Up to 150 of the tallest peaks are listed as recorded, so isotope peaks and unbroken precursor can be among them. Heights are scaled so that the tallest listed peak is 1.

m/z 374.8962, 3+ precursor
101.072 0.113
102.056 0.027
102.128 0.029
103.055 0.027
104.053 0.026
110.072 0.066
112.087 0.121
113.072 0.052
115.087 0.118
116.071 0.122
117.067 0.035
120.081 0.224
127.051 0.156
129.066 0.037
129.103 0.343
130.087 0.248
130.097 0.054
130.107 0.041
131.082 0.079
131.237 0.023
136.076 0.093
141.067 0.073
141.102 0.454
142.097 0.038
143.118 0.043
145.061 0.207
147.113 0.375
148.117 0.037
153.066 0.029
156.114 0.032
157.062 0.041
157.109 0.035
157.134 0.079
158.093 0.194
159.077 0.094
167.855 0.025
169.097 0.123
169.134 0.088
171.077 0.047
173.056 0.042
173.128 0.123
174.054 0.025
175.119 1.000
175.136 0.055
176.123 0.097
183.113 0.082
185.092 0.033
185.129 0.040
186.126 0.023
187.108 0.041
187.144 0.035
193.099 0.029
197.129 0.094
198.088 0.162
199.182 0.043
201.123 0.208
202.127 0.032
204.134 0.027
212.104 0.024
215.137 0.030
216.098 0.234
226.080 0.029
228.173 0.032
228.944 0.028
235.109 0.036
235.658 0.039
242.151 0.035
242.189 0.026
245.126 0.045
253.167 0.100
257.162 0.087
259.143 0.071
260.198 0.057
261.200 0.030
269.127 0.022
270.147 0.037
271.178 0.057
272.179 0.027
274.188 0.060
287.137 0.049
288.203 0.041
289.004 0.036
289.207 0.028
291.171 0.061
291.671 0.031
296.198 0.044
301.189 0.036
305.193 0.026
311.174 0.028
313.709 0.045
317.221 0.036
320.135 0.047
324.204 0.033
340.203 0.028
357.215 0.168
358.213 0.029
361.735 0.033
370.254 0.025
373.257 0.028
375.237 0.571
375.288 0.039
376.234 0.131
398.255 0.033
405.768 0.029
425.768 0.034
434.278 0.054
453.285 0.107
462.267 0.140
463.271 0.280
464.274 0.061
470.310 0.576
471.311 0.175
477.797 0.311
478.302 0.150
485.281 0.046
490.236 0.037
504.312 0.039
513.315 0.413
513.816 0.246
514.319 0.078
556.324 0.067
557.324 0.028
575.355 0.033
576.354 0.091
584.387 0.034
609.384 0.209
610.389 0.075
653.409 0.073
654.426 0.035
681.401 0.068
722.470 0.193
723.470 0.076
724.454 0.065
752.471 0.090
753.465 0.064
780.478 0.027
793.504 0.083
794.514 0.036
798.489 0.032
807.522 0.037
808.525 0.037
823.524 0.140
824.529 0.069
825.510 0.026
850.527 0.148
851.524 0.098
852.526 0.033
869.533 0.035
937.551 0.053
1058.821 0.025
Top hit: PASGALRPVVR - secure, 99%
Theoretical neutral mass: 1121.6669 Da
Error: -0.1 ppm
Cleavages seen: 10 of 10
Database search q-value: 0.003
Taxon: Drosophila melanogaster
Identified fragments:
175.119,y1
274.188,y2
373.257,y3
470.310,y4
235.658,y4++
313.709,y5++
370.254,y6++
405.768,y7++
434.278,y8++
477.797,y9++
513.315,y10++
169.097,b2
157.109,y1-H2O
158.093,y1-NH3
257.162,y2-NH3
453.285,y4-NH3
609.384,y5-NH3
305.193,y5-NH3++
722.470,y6-NH3
361.735,y6-NH3++
793.504,y7-NH3
850.527,y8-NH3
425.768,y8-NH3++
937.551,y9-NH3
504.312,y10-H2O++
141.102,a2
198.088,int ASG-H2O
216.098,int ASG
242.151,int GAL
287.137,int ASGA
296.198,int PVV
112.087,immonium R-NH3
176.123,y1 13C
471.311,y4 13C
478.302,y9++ 13C
513.816,y10++ 13C
514.319,y10++ 13C2
610.389,y5-NH3 13C
723.470,y6-NH3 13C
794.514,y7-NH3 13C
851.524,y8-NH3 13C
852.526,y8-NH3 13C2

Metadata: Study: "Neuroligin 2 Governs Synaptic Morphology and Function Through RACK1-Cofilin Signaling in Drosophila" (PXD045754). Sample source (organism): Drosophila melanogaster. The study asks how Drosophila Neuroligin 2 (DNlg2) controls F-actin assembly at the neuromuscular junction. Mass spectrometry was used to find DNlg2-interacting proteins. One experiment used GFP-Trap pull-down of EGFP-tagged DNlg2 against a GFP-only control. The other used GST pull-downs of the extracellular and intracellular DNlg2 fragments incubated with adult fly head lysate. Experimental condition: extract: affinity pull-down. Cleavage enzyme: trypsin. For these measurements the instrument was Q Exactive and fragmentation was done by HCD.